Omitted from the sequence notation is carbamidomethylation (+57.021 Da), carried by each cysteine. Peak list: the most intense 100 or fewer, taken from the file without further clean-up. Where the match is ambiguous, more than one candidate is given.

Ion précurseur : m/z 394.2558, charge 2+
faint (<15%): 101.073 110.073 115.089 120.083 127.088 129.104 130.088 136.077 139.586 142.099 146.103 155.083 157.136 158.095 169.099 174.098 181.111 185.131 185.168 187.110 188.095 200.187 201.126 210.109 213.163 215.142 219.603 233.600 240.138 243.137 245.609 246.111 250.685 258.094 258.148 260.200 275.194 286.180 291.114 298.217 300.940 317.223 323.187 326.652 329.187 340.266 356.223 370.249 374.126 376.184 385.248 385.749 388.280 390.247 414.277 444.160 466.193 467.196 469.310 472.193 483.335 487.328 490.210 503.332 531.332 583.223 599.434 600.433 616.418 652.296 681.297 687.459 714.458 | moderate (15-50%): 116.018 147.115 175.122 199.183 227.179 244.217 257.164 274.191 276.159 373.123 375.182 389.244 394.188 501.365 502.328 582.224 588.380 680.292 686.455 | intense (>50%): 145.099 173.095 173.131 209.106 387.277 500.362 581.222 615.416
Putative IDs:
1) TALILEK: almost certain
Modifications: none; Molecular formula: C36H66N8O11; Theoretical neutral mass: 786.4851 Da; Mass error: +15.1 ppm; Observed mass: 786.497 Da
Peak annotations:
- y1, 147.115
- y2, 276.159
- y3, 389.244
- y4, 502.328
- y5, 615.416
- y6, 686.455
- b2, 173.095
- b3, 286.180
- y1-H2O, 129.104
- y1-NH3, 130.088
- y2-H2O, 258.148
- b2-H2O, 155.083
- a2, 145.099
- p-H2O^2, 385.248
- internal ALI, 298.217
- internal LIL, 340.266
- internal ILE, 356.223
- internal LILE, 469.310
- a2 isotope, 146.103
- b2 isotope, 174.098
- y3 isotope, 390.247
- y4 isotope, 503.332
- y5 isotope, 616.418
- y6 isotope, 687.459

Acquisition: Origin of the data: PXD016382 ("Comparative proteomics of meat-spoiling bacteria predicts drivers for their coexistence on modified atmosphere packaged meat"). Experimental condition: material: bacterial cells; medium: meat simulation medium; time: exponential growth phase. Protease used: trypsin. Data were collected with HCD fragmentation on Q Exactive HF-X.